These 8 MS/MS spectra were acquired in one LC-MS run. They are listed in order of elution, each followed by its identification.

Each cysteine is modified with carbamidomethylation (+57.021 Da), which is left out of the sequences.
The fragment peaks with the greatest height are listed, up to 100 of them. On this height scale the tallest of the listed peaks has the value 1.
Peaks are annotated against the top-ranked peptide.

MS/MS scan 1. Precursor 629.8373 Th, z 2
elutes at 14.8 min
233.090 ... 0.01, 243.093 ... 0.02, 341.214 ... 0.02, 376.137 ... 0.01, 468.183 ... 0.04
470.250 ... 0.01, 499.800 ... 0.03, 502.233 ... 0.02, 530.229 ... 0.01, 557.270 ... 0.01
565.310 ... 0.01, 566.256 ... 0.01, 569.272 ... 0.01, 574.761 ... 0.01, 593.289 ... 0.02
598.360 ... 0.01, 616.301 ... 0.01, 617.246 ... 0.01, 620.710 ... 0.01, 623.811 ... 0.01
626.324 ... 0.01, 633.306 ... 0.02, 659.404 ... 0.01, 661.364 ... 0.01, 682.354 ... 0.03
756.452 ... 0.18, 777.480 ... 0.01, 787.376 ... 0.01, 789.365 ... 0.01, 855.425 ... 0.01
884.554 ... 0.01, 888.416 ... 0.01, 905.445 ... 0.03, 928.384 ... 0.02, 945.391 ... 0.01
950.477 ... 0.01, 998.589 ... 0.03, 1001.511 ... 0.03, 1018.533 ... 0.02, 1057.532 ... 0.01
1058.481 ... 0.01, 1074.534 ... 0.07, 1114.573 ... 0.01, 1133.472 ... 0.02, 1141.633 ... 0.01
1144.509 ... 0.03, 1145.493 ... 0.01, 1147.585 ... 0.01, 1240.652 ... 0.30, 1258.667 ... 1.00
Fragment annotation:
| m/z | ion |
|---|---|
| 1258.667 | p+ |
| 756.452 | y7+ |
| 499.800 | y9++ |
| 998.589 | y9+ |
| 659.404 | y6+ |
| 884.554 | y8+ |
| 565.310 | y10++ |
| 233.090 | a2+ |
First choice: EMNKPSIAQLK
How sure: very likely
Calculated mass: 1257.6751 Da
Protein's organism: Periconia digitata
Measured neutral mass: 1257.660 Da

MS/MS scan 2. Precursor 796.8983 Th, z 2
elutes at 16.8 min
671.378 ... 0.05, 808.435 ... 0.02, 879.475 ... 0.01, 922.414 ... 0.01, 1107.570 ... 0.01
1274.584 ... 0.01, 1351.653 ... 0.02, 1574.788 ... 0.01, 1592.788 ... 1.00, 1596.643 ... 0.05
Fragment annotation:
| m/z | ion |
|---|---|
| 1592.788 | p+ |
| 671.378 | y6+ |
| 1351.653 | y12+ |
| 808.435 | y7+ |
| 922.414 | b8+ |
| 879.475 | y8+ |
| 1107.570 | y10+ |
First choice: LQEDIDAHPQASLR
How sure: very likely
Calculated mass: 1591.7954 Da
Protein's organism: Periconia digitata
Measured neutral mass: 1591.782 Da

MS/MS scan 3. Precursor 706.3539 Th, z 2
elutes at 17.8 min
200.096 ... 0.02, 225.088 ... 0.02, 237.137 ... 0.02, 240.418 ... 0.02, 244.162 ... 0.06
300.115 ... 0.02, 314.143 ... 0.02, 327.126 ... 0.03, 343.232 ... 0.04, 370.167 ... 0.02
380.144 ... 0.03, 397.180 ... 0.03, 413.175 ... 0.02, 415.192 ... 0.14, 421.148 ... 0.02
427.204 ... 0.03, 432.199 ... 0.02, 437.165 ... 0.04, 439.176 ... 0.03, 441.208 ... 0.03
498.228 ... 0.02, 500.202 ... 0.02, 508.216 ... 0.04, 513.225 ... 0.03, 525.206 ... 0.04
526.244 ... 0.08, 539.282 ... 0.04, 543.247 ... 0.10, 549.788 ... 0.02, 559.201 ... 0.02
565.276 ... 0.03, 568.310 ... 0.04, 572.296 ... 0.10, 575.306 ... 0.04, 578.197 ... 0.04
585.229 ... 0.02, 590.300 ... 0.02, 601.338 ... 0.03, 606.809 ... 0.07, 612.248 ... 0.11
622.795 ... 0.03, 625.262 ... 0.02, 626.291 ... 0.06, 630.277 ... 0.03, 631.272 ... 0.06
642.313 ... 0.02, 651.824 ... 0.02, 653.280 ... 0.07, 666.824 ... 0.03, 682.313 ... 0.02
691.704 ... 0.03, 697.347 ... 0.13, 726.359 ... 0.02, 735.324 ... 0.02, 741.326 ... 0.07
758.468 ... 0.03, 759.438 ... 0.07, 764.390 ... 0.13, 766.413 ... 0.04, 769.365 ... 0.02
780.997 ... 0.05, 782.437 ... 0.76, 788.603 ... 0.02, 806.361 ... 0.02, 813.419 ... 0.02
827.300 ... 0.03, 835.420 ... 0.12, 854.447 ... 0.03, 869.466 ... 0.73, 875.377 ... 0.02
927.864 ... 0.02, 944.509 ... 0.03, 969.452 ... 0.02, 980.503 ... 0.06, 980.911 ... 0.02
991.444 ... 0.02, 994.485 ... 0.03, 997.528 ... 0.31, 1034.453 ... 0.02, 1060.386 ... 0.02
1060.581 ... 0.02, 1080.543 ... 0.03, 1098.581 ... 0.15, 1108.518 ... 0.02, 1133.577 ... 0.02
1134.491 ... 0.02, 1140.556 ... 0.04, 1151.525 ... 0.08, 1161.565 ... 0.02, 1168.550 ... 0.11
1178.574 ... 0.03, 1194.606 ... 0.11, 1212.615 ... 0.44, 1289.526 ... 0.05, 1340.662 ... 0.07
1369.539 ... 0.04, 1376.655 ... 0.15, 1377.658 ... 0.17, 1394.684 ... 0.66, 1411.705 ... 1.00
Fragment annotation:
| m/z | ion |
|---|---|
| 1411.705 | p+ |
| 782.437 | y7+ |
| 869.466 | y8+ |
| 1212.615 | y11+ |
| 997.528 | y9+ |
| 1098.581 | y10+ |
| 415.192 | b4+ |
| 697.347 | p-H2O++ |
| 1194.606 | y11-H2O+ |
| 1168.550 | b11+ |
| 572.296 | y5+ |
| 543.247 | b5+ |
| 1151.525 | b11-NH3+ |
| 1340.662 | y12+ |
| 606.809 | y11++ |
| 980.503 | y9-NH3+ |
| 244.162 | y2+ |
| 539.282 | PLNDV internal |
| 1140.556 | a11+ |
| 343.232 | y3+ |
| 630.277 | b6+ |
| 397.180 | b4-H2O+ |
| 1080.543 | y10-H2O+ |
| 314.143 | b3+ |
| 549.788 | y10++ |
First choice: AQNTQSPLNDVPK
How sure: near certain
Calculated mass: 1410.7103 Da
Protein's organism: Periconia digitata
Measured neutral mass: 1410.693 Da

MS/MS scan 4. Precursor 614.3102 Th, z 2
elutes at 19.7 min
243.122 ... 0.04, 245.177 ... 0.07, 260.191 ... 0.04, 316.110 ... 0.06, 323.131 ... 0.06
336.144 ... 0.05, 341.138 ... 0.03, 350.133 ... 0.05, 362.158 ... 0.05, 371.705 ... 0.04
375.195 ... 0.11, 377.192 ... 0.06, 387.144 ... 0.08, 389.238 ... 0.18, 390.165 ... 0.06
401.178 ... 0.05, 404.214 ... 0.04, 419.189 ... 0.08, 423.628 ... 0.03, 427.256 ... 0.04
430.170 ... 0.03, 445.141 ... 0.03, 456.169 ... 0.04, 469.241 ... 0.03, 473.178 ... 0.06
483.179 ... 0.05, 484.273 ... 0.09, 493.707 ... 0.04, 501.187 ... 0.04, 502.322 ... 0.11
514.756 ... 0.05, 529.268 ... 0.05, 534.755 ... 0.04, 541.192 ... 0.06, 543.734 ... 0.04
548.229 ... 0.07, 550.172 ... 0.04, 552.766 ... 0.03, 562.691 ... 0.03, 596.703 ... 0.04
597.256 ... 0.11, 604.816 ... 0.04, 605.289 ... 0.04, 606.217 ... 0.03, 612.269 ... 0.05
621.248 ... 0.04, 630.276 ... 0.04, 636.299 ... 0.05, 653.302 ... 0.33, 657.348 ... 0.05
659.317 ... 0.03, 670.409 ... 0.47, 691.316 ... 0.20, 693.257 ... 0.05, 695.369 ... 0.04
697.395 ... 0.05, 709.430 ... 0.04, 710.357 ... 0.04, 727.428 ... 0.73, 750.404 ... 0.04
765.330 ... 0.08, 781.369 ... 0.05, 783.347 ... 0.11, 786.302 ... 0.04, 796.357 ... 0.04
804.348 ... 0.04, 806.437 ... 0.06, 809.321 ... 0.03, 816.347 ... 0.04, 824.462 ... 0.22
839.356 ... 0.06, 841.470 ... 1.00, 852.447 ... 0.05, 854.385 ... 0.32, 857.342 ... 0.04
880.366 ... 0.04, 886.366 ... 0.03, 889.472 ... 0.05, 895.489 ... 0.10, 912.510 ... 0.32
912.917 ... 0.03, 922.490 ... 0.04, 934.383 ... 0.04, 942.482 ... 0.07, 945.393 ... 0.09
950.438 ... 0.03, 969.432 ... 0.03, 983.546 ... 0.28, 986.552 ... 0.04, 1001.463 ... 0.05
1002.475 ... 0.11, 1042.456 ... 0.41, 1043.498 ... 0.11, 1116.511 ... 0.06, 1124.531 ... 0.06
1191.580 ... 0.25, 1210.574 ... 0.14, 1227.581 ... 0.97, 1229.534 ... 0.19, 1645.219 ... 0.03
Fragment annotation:
| m/z | ion |
|---|---|
| 841.470 | y8+ |
| 727.428 | y7+ |
| 670.409 | y6+ |
| 912.510 | y9+ |
| 983.546 | y10+ |
| 824.462 | y8-NH3+ |
| 389.238 | y3+ |
| 502.322 | y4+ |
| 895.489 | y9-NH3+ |
| 387.144 | b4+ |
| 541.192 | b6-NH3+ |
| 316.110 | b3+ |
| 483.179 | b5-H2O+ |
| 501.187 | b5+ |
| 260.191 | y2+ |
| 709.430 | y7-H2O+ |
First choice: EDAANGPAIEIK
How sure: near certain
Calculated mass: 1226.6143 Da
Protein's organism: Periconia digitata
Measured neutral mass: 1226.606 Da

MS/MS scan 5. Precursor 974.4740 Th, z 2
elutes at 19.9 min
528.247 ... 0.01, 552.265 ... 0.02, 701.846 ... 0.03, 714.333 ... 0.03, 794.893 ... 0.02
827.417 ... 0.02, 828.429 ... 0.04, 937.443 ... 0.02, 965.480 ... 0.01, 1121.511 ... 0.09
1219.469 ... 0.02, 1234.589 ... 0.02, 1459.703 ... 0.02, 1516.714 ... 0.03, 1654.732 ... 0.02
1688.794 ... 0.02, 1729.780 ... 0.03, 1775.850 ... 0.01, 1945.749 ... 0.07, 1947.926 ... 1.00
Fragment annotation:
| m/z | ion |
|---|---|
| 1947.926 | p+ |
| 1121.511 | y10+ |
| 1516.714 | y15+ |
| 714.333 | b9+ |
| 701.846 | y13++ |
| 552.265 | y4+ |
| 1688.794 | y17+ |
| 1654.732 | b18+ |
| 1459.703 | y14+ |
| 1234.589 | y11+ |
| 827.417 | b10+ |
| 1775.850 | y18+ |
First choice: TASTAGGPAIGQANAQEEFK
How sure: very likely
Calculated mass: 1946.9334 Da
Protein's organism: Periconia digitata
Measured neutral mass: 1946.933 Da

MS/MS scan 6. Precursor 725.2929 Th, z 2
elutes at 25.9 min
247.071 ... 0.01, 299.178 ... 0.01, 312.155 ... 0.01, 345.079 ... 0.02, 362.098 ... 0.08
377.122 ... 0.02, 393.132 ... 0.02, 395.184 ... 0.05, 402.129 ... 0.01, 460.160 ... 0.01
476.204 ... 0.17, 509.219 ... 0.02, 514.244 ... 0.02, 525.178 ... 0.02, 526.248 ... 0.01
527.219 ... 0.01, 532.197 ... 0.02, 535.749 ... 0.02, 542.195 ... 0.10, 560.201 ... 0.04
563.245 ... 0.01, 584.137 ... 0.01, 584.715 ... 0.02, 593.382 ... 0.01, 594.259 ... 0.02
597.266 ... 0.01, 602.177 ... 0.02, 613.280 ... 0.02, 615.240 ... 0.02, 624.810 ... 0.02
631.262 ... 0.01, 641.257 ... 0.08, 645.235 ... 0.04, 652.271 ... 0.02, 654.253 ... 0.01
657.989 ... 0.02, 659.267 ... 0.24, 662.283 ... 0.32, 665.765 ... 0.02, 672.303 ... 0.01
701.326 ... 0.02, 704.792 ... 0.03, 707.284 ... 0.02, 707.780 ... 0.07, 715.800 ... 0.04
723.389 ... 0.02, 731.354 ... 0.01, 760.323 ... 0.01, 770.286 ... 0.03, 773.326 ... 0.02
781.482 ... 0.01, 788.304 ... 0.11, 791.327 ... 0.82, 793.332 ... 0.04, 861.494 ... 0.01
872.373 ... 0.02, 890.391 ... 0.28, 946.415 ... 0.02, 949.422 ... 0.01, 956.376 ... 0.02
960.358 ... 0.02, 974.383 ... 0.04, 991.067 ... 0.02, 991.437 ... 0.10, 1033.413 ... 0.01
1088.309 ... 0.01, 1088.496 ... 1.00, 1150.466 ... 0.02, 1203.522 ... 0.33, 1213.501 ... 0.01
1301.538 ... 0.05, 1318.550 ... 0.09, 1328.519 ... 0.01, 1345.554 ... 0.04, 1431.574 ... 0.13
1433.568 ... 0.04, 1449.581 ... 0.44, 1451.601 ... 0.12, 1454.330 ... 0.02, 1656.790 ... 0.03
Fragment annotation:
| m/z | ion |
|---|---|
| 1088.496 | y9+ |
| 791.327 | y6+ |
| 1449.581 | p+ |
| 1203.522 | y10+ |
| 662.283 | y5+ |
| 890.391 | y7+ |
| 659.267 | b6+ |
| 476.204 | y4+ |
| 788.304 | b7+ |
| 991.437 | y8+ |
| 542.195 | b5-H2O+ |
| 1318.550 | y11+ |
| 362.098 | b3+ |
| 641.257 | b6-H2O+ |
| 1301.538 | y11-NH3+ |
| 974.383 | b8+ |
| 560.201 | b5+ |
| 770.286 | b7-H2O+ |
| 773.326 | y6-H2O+ |
| 535.749 | y9-H2O++ |
| 956.376 | b8-H2O+ |
| 872.373 | y7-H2O+ |
| 247.071 | b2+ |
First choice: MDDPTVEWGEDR
How sure: near certain
Calculated mass: 1448.5878 Da
Protein's organism: Periconia digitata
Measured neutral mass: 1448.571 Da

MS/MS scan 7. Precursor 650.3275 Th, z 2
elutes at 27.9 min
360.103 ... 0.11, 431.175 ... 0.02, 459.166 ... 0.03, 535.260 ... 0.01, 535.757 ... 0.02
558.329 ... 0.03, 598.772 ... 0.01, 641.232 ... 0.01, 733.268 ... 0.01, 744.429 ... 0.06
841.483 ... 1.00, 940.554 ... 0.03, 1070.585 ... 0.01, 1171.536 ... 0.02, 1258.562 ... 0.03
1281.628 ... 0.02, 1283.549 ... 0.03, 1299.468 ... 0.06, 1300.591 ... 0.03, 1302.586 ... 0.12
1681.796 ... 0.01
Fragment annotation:
| m/z | ion |
|---|---|
| 841.483 | y8+ |
| 360.103 | b3+ |
| 744.429 | y7+ |
| 558.329 | y5+ |
| 459.166 | b4+ |
| 940.554 | y9+ |
| 431.175 | a4+ |
First choice: DDEVPSVQAALR
How sure: very likely
Calculated mass: 1298.6466 Da
Protein's organism: Periconia digitata
Measured neutral mass: 1298.640 Da

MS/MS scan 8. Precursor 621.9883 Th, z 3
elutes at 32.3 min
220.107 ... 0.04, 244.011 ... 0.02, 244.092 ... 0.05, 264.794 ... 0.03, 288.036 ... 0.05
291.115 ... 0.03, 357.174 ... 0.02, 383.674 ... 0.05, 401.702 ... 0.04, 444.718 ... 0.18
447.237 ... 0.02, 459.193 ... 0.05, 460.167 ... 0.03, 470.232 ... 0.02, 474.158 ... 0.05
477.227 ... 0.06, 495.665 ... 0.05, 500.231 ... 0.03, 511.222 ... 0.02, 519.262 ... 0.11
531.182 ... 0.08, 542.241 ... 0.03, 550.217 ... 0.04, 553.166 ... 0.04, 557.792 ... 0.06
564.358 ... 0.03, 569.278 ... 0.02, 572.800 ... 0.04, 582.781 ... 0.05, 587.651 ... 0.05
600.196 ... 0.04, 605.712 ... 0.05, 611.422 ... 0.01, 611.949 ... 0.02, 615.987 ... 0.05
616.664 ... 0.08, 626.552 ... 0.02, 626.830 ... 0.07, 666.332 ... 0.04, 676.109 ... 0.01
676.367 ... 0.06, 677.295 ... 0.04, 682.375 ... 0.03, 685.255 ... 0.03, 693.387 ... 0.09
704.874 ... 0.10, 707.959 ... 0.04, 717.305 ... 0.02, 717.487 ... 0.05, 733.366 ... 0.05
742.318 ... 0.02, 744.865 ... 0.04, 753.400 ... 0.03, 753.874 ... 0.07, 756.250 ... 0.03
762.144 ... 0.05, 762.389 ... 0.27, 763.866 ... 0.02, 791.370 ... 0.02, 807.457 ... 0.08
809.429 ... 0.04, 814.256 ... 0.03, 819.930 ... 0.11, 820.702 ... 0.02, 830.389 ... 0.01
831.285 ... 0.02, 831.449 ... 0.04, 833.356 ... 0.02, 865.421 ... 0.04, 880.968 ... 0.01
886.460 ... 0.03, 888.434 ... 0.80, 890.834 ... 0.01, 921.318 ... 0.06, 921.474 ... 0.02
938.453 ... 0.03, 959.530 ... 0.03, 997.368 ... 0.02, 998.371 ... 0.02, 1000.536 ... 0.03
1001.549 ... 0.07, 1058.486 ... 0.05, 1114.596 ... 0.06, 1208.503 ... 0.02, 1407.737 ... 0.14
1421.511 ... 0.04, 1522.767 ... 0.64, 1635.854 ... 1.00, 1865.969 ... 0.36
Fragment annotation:
| m/z | ion |
|---|---|
| 1635.854 | y14+ |
| 1522.767 | y13+ |
| 1407.737 | y12+ |
| 693.387 | y5+ |
| 557.792 | y9++ |
| 676.367 | y5-NH3+ |
| 1114.596 | y9+ |
| 1058.486 | b10+ |
| 615.987 | p-H2O+++ |
| 809.429 | y14-H2O++ |
| 1000.536 | y8+ |
First choice: DILDGVHNGHIEYLLR
How sure: very likely
Calculated mass: 1862.9639 Da
Protein's organism: Periconia digitata
Measured neutral mass: 1862.943 Da

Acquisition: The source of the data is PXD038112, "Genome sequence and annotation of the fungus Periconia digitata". Species: Periconia digitata. The sample: strain: Y3 (CNCM I-4278); material: mycelium. Proteins were proteolysed with trypsin. Acquired on timsTOF Pro.